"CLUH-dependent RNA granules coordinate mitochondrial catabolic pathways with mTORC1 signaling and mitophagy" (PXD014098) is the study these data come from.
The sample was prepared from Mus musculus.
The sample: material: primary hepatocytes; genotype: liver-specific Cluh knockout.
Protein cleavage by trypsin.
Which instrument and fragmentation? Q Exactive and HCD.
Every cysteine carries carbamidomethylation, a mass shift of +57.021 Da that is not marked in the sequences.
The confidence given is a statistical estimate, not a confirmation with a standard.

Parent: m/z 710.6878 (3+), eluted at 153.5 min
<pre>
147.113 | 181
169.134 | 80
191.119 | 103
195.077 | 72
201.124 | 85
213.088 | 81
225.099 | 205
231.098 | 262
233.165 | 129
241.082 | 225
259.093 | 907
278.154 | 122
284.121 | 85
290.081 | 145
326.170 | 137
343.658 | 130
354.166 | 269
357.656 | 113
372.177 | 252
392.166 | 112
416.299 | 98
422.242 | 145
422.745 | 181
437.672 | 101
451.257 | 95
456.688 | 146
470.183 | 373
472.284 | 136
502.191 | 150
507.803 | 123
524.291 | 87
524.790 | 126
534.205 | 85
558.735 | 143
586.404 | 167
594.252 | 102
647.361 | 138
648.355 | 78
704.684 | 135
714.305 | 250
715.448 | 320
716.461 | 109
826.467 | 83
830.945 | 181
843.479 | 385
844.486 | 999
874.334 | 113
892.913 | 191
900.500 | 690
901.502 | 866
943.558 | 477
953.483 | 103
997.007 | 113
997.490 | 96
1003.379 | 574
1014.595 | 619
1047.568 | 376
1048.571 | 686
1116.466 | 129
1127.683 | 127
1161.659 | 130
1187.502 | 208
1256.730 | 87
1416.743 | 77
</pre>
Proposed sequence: HSMNPFCEIAVEEAVRLK
Assignment confidence: 99%
Calculated monoisotopic mass: 2129.0398 Da
Explained intensity: 48%
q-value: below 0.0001
Observed mass: 2129.042 Da
Residues the ladder does not order: M3-N4, A14-V15, R16-L17
Fragment ions:
147.113: y1
416.299: y3
586.404: y5
715.448: y6
844.486: y7
422.745: y7^2
943.558: y8
472.284: y8^2
1014.595: y9
507.803: y9^2
1127.683: y10
1256.730: y11
1416.743: y12
830.945: y14^2
953.483: y16^2
997.007: y17^2
225.099: b2
470.183: b4
284.121: b5^2
714.305: b6
357.656: b6^2
874.334: b7
437.672: b7^2
1003.379: b8
502.191: b8^2
1116.466: b9
558.735: b9^2
1187.502: b10
594.252: b10^2
704.684: precursor-H2O^3
290.081: internal-CE
534.205: internal-PFCE
Probable co-eluting peptide: EEIFGPVQQIMK, 2+, precursor 709.87. Ions: b2 259.093, y2 278.154, b3 372.177, y7 843.479, y8 900.500, y9 1047.568